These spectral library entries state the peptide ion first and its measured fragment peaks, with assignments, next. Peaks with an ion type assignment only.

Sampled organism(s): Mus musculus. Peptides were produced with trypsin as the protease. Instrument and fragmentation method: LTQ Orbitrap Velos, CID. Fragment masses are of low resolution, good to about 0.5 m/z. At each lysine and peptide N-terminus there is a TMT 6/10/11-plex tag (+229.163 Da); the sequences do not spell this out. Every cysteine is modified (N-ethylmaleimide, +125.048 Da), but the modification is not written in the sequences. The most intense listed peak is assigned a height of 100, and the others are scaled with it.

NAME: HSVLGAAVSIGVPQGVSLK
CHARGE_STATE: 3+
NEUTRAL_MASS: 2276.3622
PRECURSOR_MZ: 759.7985
376.29   17 [y1]
433.53   11 [b7++]
479.41   46 [y7++]
482.77   9 [b8++]
517.42   22 [b9-H2O++]
526.51   13 [b9++]
574.02   24 [b10-H2O++]
576.43   15 [y3]
611.62   94 [b11++]
661.09   100 [b12++]
675.54   6 [y4]
732.42   10 [y5]
851.82   27 [b16++]
895.30   10 [b17++]
936.58   7 [a8]
951.83   21 [b18++]
957.55   84 [y7]
958.53   56 [y7 isotope]
964.58   12 [b8]
1113.68   15 [y9]
1114.61   10 [y9 isotope]
1320.71   15 [b12]
1321.75   14 [b12 isotope]
Match confidence: very strong, 99%

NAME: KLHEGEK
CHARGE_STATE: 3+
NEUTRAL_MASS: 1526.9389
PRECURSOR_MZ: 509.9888
294.19   28 [b1++]
376.29   21 [y1]
414.71   18 [y5++]
419.30   100 [b3++]
483.79   98 [b4++]
488.25   10 [y2-NH3]
562.36   81 [y3]
563.39   11 [y3 isotope]
576.92   27 [b6++]
587.44   17 [b1]
673.39   10 [y4-H2O]
691.34   62 [y4]
700.47   16 [b2]
828.45   16 [y5]
Match confidence: very strong, 99%

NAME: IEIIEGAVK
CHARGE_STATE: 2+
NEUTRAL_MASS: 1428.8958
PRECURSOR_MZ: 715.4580
315.26   16 [a1]
343.31   24 [b1]
376.25   52 [y1]
444.25   11 [a2]
472.29   84 [b2]
473.31   10 [b2 isotope]
475.38   31 [y2]
546.44   15 [y3]
557.39   13 [a3]
585.41   70 [b3]
603.41   100 [y4]
604.39   10 [y4 isotope]
698.47   60 [b4]
699.50   10 [b4 isotope]
706.53   25 [parent-H2O++]
732.48   55 [y5]
733.47   7 [y5 isotope]
799.39   7 [a5]
827.51   77 [b5]
845.53   83 [y6]
846.51   12 [y6 isotope]
884.52   23 [b6]
955.51   44 [b7]
956.55   10 [b7 isotope]
958.56   62 [y7]
959.58   11 [y7 isotope]
1054.60   38 [b8]
1055.57   8 [b8 isotope]
1069.55   8 [y8-H2O]
1087.61   71 [y8]
1088.60   12 [y8 isotope]
Match confidence: very strong, 99%